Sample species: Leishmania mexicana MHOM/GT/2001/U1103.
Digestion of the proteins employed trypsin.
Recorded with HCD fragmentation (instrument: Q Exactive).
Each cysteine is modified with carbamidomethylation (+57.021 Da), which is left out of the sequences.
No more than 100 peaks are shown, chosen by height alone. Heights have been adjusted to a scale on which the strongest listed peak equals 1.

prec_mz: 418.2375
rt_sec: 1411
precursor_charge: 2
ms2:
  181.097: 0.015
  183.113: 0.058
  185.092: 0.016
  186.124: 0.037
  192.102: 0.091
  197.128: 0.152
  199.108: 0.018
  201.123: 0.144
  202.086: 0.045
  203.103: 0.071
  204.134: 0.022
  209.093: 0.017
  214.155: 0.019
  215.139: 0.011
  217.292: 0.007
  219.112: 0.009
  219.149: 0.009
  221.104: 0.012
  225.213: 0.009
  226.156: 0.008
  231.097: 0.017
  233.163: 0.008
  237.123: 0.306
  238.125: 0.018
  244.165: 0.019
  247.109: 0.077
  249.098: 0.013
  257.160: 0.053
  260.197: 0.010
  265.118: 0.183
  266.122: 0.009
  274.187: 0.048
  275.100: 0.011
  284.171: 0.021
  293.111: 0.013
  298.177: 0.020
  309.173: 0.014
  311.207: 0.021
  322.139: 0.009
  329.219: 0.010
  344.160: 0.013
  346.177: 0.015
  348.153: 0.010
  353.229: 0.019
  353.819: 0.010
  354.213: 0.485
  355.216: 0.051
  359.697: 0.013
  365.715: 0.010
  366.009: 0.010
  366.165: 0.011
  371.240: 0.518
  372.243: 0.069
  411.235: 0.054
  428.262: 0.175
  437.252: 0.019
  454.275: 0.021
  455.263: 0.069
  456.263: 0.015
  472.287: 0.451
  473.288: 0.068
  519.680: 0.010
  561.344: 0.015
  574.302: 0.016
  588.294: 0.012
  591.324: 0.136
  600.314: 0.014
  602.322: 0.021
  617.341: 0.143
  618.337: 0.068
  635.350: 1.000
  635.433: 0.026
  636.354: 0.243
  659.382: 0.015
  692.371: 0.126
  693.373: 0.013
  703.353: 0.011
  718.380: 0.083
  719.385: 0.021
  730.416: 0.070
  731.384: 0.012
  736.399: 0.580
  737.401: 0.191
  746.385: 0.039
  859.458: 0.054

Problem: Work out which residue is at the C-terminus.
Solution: Arginine (R).

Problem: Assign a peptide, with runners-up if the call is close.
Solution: VTYTPVR (near certain, 99%)

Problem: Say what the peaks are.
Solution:
| m/z | ion |
|---|---|
| 181.097 | internal-TP-H2O |
| 183.113 | b2-H2O |
| 197.128 | internal-PV |
| 199.108 | internal-TP |
| 201.123 | b2 |
| 237.123 | internal-TY-CO |
| 238.125 | internal-TY-CO isotope |
| 247.109 | internal-TY-H2O |
| 257.160 | y2-NH3 |
| 265.118 | internal-TY |
| 266.122 | internal-TY isotope |
| 274.187 | y2 |
| 298.177 | internal-TPV |
| 309.173 | y5-H2O 2+ |
| 346.177 | b3-H2O |
| 348.153 | internal-TYT-H2O |
| 353.229 | y3-H2O |
| 354.213 | y3-NH3 |
| 355.216 | y3-NH3 isotope |
| 359.697 | y6-H2O 2+ |
| 366.165 | internal-TYT |
| 371.240 | y3 |
| 372.243 | y3 isotope |
| 454.275 | y4-H2O |
| 455.263 | y4-NH3 |
| 456.263 | y4-NH3 isotope |
| 472.287 | y4 |
| 473.288 | y4 isotope |
| 617.341 | y5-H2O |
| 635.350 | y5 |
| 636.354 | y5 isotope |
| 736.399 | y6 |
| 737.401 | y6 isotope |

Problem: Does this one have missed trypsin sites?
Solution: Zero.

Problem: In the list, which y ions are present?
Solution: y2, y3, y4, y5 and y6.